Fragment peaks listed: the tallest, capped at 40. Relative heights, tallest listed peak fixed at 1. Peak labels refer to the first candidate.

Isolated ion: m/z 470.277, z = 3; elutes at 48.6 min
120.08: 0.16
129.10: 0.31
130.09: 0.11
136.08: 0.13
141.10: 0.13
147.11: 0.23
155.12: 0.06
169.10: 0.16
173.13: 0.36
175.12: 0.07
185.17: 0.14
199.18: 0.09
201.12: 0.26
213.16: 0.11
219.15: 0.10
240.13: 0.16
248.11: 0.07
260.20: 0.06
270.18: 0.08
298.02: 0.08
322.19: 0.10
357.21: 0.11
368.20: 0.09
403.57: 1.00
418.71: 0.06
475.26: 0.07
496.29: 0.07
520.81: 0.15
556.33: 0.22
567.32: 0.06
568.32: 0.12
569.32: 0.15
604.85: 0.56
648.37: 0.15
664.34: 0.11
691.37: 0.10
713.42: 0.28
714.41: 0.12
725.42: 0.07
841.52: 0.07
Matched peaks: 129.10 -> y1-H2O, 130.09 -> y1-NH3, 141.10 -> internal PA-CO, 147.11 -> y1, 169.10 -> internal PA, 173.13 -> a2, 201.12 -> b2, 240.13 -> internal PAA, 260.20 -> y2, 270.18 -> a3, 357.21 -> y7++, 368.20 -> internal PAAQ, 403.57 -> y12+++, 496.29 -> internal PAAQK, 520.81 -> y10++, 556.33 -> y11++, 567.32 -> internal PAGDIL, 604.85 -> y12++, 648.37 -> y13++, 713.42 -> y7, 841.52 -> y8
Putative peptide: LSPAAQKPAGDILK
Chance of being right: 0.99
Modifications: none
Elemental formula: C63H109N17O19
Theoretical neutral mass: 1407.8086 Da
Intensity explained: 71%
Backbone bonds with an ion: 8 of 13
Protein: Uncharacterized protein (WBGene00098367, A0A2A6C6W1)
Protein's organism: Pristionchus pacificus
Measured neutral mass: 1407.809 Da

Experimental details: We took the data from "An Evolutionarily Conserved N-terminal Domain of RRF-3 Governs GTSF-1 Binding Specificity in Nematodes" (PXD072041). The study covers Caenorhabditis briggsae and Pristionchus pacificus. Gravid adult lysate immunoprecipitation; short SDS-PAGE run, in-gel trypsin digestion, StageTip desalting; nano-LC C18 94 min gradient on Q Exactive Plus, top 10 data-dependent acquisition, label-free quantification with MaxQuant. Digestion was done with trypsin. Acquisition: HCD on Q Exactive Plus.